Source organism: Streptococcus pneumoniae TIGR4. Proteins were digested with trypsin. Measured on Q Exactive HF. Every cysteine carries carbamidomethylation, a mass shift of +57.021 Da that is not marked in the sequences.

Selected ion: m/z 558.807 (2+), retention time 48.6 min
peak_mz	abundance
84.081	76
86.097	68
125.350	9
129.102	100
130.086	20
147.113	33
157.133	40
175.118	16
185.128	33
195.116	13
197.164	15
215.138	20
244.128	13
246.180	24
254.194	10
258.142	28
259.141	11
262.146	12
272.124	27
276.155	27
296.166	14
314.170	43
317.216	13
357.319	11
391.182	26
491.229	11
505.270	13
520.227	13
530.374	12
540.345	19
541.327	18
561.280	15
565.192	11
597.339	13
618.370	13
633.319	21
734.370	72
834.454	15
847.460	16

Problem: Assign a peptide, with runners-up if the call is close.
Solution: KIQWAVDEK
Confidence: 0.98

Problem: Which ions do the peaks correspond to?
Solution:
147.113	y1
276.155	y2
391.182	y3
561.280	y5
129.102	y1-H2O
130.086	y1-NH3
258.142	y2-H2O
84.081	imm K-NH3
86.097	imm L/I